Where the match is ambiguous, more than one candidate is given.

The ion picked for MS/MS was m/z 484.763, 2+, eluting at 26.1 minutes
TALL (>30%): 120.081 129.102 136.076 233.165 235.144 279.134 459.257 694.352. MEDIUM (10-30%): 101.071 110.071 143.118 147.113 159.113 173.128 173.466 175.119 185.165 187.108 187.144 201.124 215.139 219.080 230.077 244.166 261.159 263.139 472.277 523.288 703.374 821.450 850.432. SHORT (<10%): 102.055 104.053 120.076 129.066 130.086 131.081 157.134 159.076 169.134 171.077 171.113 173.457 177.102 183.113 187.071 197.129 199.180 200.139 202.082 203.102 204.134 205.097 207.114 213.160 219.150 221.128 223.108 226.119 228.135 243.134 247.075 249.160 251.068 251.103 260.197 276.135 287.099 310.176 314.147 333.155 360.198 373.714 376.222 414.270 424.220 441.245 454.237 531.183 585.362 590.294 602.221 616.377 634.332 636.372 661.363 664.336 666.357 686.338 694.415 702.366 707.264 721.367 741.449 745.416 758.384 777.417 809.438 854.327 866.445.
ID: FGQIVNYK, 95%
Mods: none
Calculated mass: 967.5127 Da
Explained intensity: 28%
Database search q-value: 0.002
Termini: one end was not made by the enzyme
Order not shown by the fragments: none
Fragment assignments: 101.071 (imm(Q)), 120.081 (imm(F)), 129.102 (y1-H2O), 130.086 (y1-NH3), 136.076 (imm(Y)), 147.113 (y1), 177.102 (a2), 205.097 (b2), 310.176 (y2), 333.155 (b3), 424.220 (y3), 523.288 (y4), 636.372 (y5), 821.450 (y7)

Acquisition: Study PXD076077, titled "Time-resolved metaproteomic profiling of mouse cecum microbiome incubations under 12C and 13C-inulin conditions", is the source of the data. Cecal microbial cells incubated anaerobically at 37 °C in 10-fold diluted Gifu medium with 4 g/l inulin or U-13C-inulin; proteins trypsin-digested; label-free DDA LC-MS/MS on Orbitrap Fusion. Digested with trypsin. Acquisition: HCD on Orbitrap Fusion.